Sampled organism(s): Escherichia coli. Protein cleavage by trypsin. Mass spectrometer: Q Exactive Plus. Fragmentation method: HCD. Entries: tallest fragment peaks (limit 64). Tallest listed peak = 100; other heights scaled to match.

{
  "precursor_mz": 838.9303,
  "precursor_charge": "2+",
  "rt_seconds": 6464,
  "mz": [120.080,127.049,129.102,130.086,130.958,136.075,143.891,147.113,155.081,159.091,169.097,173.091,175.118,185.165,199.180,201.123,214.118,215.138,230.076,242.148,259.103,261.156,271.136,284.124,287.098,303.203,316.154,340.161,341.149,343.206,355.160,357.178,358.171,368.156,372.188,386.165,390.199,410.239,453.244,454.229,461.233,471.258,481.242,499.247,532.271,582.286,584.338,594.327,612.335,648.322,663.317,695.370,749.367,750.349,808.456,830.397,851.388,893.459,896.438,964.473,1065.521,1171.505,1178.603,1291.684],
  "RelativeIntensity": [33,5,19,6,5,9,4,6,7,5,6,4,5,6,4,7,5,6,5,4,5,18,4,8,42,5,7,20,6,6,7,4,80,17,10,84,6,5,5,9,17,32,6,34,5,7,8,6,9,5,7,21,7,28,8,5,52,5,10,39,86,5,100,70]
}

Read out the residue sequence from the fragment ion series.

Neutral precursor mass: 1675.846 Da, from m/z 838.9303 at charge 2+.

y ladder from the C-terminus, baseline water + proton = 19.018:
y1 147.113: +128.095 = K
y2 261.156: +114.043 = N
y3 390.199: +129.043 = E
y4 461.233: +71.034 = A
y5 532.271: +71.038 = A
y6 663.317: +131.046 = M
y7 750.349: +87.032 = S
y8 851.388: +101.039 = T
y9 964.473: +113.085 = L/I
y10 1065.521: +101.048 = T
y11 1178.603: +113.082 = L/I
y12 1291.684: +113.081 = L/I
Subtracting the last y ion from MH+: 385.17 = residues not identified by this step

b fragments, read from the N-terminus, starting with one proton (1.007):
b? 230.076: +229.069 = a gap that may be D + N (this step gives no order)
b? 287.098: +57.022 = G
b? 386.165: +99.067 = V
b? 499.247: +113.082 = L/I
b? 612.335: +113.088 = L/I

So far the sequence reads (229.069 Da)GVLLTLTSMAAENK, with masses in place of the unread parts. I and L are not distinguished.

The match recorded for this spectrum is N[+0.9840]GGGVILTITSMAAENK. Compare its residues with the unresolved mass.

229.069 = N[+0.9840]GG (calculated 229.070)
Whole peptide: calculated 1675.845 Da, measured 1675.846.

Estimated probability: 99%
Marked peaks: 129.102 (y1-H2O); 130.086 (y1-NH3); 147.113 (y1); 214.118 (internal-GGV); 215.138 (internal-LT); 230.076 (b3); 259.103 (a4); 261.156 (y2); 287.098 (b4); 358.171 (a5); 368.156 (b5-H2O); 372.188 (y3-H2O); 386.165 (b5); 390.199 (y3); 461.233 (y4); 471.258 (a6); 481.242 (b6-H2O); 499.247 (b6); 532.271 (y5); 584.338 (a7); 594.327 (b7-H2O); 612.335 (b7); 663.317 (y6); 695.370 (b8-H2O); 750.349 (y7); 808.456 (b9-H2O); 851.388 (y8); 964.473 (y9); 1065.521 (y10); 1178.603 (y11); 1291.684 (y12)